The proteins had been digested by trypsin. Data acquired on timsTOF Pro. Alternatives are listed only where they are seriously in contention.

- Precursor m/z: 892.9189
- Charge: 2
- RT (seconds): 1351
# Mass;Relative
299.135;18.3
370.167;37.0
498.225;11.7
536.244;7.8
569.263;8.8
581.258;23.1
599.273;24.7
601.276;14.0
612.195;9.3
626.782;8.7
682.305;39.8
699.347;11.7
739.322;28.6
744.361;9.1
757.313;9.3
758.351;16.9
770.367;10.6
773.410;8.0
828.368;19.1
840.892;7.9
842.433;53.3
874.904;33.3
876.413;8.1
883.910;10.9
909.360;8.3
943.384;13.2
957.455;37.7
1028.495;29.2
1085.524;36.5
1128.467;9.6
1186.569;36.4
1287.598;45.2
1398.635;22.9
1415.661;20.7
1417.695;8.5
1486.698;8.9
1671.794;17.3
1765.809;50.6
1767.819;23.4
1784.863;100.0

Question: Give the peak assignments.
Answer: 842.433 [y7], 957.455 [y8], 1028.495 [y9], 1085.524 [y10], 1186.569 [y11], 1287.598 [y12], 1415.661 [y13], 1486.698 [y14], 1671.794 [y16], 299.135 [b3], 370.167 [b4], 498.225 [b5], 599.273 [b6], 828.368 [b9], 1398.635 [y13-NH3], 699.347 [y13-H2O(2+)], 770.367 [y15-H2O(2+)], 581.258 [b6-H2O], 682.305 [b7-H2O], 739.322 [b8-H2O], 883.910 [precursor-H2O(2+)]

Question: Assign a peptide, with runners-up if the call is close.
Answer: (ac)-ANAAQTTGADPQAEELR - very strong, 99%

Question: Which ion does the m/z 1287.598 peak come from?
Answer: Identity of m/z 1287.598: y12 - the last 12 residues (TTGADPQAEELR), charge 1+.

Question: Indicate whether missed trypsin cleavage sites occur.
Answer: Missed sites: 0.